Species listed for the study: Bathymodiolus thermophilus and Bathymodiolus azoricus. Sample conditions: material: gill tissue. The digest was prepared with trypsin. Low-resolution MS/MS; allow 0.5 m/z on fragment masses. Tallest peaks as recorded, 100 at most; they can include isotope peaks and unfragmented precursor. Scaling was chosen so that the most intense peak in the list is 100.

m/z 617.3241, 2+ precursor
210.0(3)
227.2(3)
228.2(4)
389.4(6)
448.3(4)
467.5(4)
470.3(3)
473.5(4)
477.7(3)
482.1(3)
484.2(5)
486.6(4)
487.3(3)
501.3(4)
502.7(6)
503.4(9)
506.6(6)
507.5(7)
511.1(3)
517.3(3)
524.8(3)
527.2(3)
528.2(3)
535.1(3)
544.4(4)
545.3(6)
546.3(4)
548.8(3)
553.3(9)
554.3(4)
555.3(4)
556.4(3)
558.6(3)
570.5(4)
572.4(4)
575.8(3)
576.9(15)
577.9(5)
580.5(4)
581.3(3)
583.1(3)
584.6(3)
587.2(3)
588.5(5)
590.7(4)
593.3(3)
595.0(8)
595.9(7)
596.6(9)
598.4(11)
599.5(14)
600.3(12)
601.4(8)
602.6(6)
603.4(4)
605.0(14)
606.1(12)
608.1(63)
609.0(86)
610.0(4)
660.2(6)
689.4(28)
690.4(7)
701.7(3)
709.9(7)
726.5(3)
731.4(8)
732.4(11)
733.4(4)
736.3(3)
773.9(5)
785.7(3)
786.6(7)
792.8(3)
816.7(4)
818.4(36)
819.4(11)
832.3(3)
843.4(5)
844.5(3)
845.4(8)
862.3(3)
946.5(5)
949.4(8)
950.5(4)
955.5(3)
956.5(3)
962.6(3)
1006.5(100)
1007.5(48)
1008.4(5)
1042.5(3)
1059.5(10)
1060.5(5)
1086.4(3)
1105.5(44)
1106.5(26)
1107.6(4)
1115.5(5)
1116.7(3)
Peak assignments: y3 389.4 | y4 503.4 | y5 689.4 | y6 818.4 | y7 949.4 | y8 1006.5 | y9 1105.5 | y9++ 553.3 | b2 228.2 | b5 545.3 | b6 731.4 | b7 845.4 | b8 946.5 | b9 1059.5 | b5-H2O 527.2 | b5-NH3 528.2 | b9-NH3 1042.5 | precursor-H2O++ 608.1 | y5 iso1 690.4 | y6 iso1 819.4 | y7 iso1 950.5 | y8 iso1 1007.5 | b9 iso1 1060.5 | y9 iso1 1106.5
Shortlist: {"KVGMEWNTIR": "very high"}
Modified residues: none | Molecular formula: C54H88N16O15S | Precursor mass error: +0.1 ppm | Matched intensity: 50% | Bonds covered: 9 of 9 | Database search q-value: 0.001 | Measured neutral mass: 1232.634 Da | Stretches of unproven order: none